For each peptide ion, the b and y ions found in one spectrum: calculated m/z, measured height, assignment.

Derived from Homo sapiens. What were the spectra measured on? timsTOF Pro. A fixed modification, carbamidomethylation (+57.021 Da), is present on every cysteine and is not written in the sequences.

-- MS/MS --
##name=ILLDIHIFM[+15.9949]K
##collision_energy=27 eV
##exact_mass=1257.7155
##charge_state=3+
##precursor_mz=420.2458
Product m/z | int | annotation
--- | --- | ---
227.175 | 8 | b2
294.148 | 27 | y2
346.183 | 39 | y5²⁺
441.217 | 100 | y3
460.239 | 27 | y7²⁺
516.781 | 36 | y8²⁺
554.301 | 76 | y4
573.323 | 55 | y9²⁺
691.360 | 39 | y5
705.429 | 33 | b6
804.444 | 62 | y6
919.471 | 15 | y7

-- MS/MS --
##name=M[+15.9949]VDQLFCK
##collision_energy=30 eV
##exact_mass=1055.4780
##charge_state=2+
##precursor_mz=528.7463
Product m/z | int | annotation
--- | --- | ---
247.111 | 9 | b2
307.143 | 85 | y2
362.138 | 28 | b3
454.212 | 100 | y3
490.197 | 18 | b4
567.296 | 47 | y4
603.281 | 19 | b5
695.354 | 35 | y5
750.349 | 14 | b6
810.381 | 73 | y6
909.450 | 20 | y7

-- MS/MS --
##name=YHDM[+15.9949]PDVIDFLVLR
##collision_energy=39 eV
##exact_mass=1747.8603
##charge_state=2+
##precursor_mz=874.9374
Product m/z | int | annotation
--- | --- | ---
288.203 | 99 | y2
301.130 | 94 | b2
387.271 | 96 | y3
416.156 | 28 | b3
563.192 | 100 | b4
647.424 | 42 | y5
762.451 | 44 | y6
775.272 | 61 | b6
874.340 | 47 | b7
875.535 | 13 | y7
974.603 | 34 | y8
987.424 | 44 | b8
1089.630 | 71 | y9
1102.451 | 11 | b9
1186.683 | 52 | y10
1249.519 | 29 | b10
1333.718 | 11 | y11

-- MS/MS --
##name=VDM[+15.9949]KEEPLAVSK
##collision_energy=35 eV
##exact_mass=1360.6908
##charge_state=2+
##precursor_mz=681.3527
Product m/z | int | annotation
--- | --- | ---
215.103 | 40 | b2
234.145 | 100 | y2
333.213 | 34 | y3
362.138 | 18 | b3
404.250 | 45 | y4
490.233 | 37 | b4
517.334 | 28 | y5
614.387 | 66 | y6
619.276 | 83 | b5
743.430 | 26 | y7
748.318 | 24 | b6
845.371 | 7 | b7
872.472 | 50 | y8
958.455 | 32 | b8
1000.567 | 42 | y9
1029.492 | 15 | b9
1128.561 | 14 | b10
1215.593 | 24 | b11
1262.630 | 7 | y11

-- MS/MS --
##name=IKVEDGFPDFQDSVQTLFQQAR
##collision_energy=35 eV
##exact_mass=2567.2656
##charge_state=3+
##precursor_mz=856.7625
Product m/z | int | annotation
--- | --- | ---
242.186 | 37 | b2
246.156 | 59 | y2
374.215 | 52 | y3
470.297 | 66 | b4
496.270 | 40 | y8²⁺
501.251 | 74 | b9²⁺
502.273 | 48 | y4
545.804 | 59 | y9²⁺
585.324 | 48 | b5
642.346 | 34 | b6
649.342 | 52 | y5
696.328 | 47 | b12²⁺
739.844 | 26 | b13²⁺
762.426 | 28 | y6
789.414 | 100 | b7
853.407 | 30 | b15²⁺
863.473 | 55 | y7
890.437 | 57 | y15²⁺
903.931 | 34 | b16²⁺
960.473 | 39 | b17²⁺
991.532 | 50 | y8
1001.494 | 7 | b9
1090.600 | 16 | y9
1114.516 | 59 | y19²⁺
1148.562 | 28 | b10
1162.066 | 37 | b20²⁺
1177.632 | 26 | y10

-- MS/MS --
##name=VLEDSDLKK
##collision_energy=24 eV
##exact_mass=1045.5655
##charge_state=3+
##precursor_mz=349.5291
Product m/z | int | annotation
--- | --- | ---
275.208 | 58 | y2
388.292 | 82 | y3
503.319 | 53 | y4
590.351 | 64 | y5
705.378 | 100 | y6
834.420 | 53 | y7

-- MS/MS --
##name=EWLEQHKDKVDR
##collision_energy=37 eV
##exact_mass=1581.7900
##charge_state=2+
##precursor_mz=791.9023
Product m/z | int | annotation
--- | --- | ---
389.214 | 100 | y3
517.309 | 65 | y4
632.336 | 84 | y5
686.314 | 59 | b5
760.431 | 56 | y6
823.373 | 12 | b6
897.490 | 67 | y7
951.468 | 64 | b7
1154.591 | 26 | y9

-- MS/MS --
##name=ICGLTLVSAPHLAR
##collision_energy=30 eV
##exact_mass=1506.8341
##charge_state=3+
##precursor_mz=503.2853
Product m/z | int | annotation
--- | --- | ---
274.122 | 20 | b2
297.180 | 48 | y5²⁺
331.143 | 32 | b3
359.240 | 23 | y3
376.214 | 31 | y7²⁺
425.748 | 28 | y8²⁺
482.290 | 24 | y9²⁺
496.299 | 50 | y4
545.275 | 45 | b5
575.308 | 5 | b11²⁺
593.352 | 78 | y5
658.359 | 13 | b6
664.389 | 22 | y6
751.421 | 100 | y7
850.489 | 58 | y8
963.573 | 30 | y9
1064.621 | 27 | y10

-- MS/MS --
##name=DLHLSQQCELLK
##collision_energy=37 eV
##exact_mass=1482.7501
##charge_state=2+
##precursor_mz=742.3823
Product m/z | int | annotation
--- | --- | ---
260.197 | 28 | y2
366.177 | 100 | b3
373.281 | 23 | y3
479.261 | 41 | b4
502.324 | 13 | y4
566.293 | 40 | b5
662.354 | 13 | y5
694.352 | 14 | b6
790.413 | 22 | y6
822.410 | 12 | b7
918.471 | 19 | y7
982.441 | 8 | b8
1005.503 | 25 | y8
1111.484 | 14 | b9
1118.587 | 16 | y9
1224.568 | 3 | b10
1255.646 | 16 | y10
1337.652 | 12 | b11

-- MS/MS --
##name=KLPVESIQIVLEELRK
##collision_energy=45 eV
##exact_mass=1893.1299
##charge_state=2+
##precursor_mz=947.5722
Product m/z | int | annotation
--- | --- | ---
303.214 | 46 | y2
416.298 | 68 | y3
438.307 | 45 | b4
545.341 | 46 | y4
567.350 | 54 | b5
654.382 | 22 | b6
674.383 | 28 | y5
787.467 | 100 | y6
886.536 | 59 | y7
999.620 | 44 | y8
1127.678 | 11 | y9
1327.794 | 11 | y11
1456.837 | 12 | y12

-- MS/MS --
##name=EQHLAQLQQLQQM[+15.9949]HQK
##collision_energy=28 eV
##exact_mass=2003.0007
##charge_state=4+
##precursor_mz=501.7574
Product m/z | int | annotation
--- | --- | ---
275.171 | 98 | y2
395.167 | 52 | b3
408.195 | 100 | y6²⁺
412.230 | 31 | y3
508.251 | 45 | b4
528.766 | 45 | y8²⁺
579.289 | 51 | b5
687.324 | 62 | y5
707.347 | 65 | b6
723.378 | 36 | b12²⁺
815.383 | 33 | y6
820.431 | 59 | b7
928.467 | 68 | y7
929.455 | 39 | b15²⁺